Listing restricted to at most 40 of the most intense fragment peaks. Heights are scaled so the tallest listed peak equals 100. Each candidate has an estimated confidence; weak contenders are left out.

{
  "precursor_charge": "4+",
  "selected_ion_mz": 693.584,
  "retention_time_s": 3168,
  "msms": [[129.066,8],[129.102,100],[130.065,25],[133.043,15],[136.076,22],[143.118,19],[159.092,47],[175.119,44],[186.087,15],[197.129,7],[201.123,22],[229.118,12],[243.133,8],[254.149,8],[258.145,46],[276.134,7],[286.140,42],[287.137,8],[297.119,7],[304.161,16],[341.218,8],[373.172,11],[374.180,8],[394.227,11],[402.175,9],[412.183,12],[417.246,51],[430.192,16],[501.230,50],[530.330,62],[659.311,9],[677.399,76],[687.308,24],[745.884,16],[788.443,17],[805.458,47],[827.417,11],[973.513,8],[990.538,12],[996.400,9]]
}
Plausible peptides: {"(cam)-VESGAWIGYEHTSFC(cam)GQQFILER": "moderate, 75%", "something unlisted": "very weak, 25%"}
Neutral mass: 2770.307 Da
Ions assigned: 129.102 a1+, 677.399 y5+, 530.330 y4+, 417.246 y3+, 501.230 b5+, 159.092 imm(W), 805.458 y6+, 258.145 a2+, 175.119 y1+, 286.140 b2+, 687.308 b6+, 136.076 imm(Y), 304.161 y2+, 430.192 b4+, 133.043 imm(C(cam)), 186.087 internal-GQ, 990.538 y8+, 412.183 b4-H2O+, 394.227 y6-H2O++, 373.172 b3+, 402.175 internal-SGAW, 659.311 a6+, 129.066 internal-GA, 287.137 y2-NH3+, 243.133 internal-LE, 973.513 y8-NH3+, 276.134 internal-QF

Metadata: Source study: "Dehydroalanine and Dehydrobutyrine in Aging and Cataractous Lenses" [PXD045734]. Taxonomy: Homo sapiens. Conditions of this sample: material: lens fiber cells; extract: urea-insoluble fraction; lens region: inner nucleus. Digestion protease: trypsin. Tandem mass spectra were obtained on Q Exactive by means of HCD fragmentation.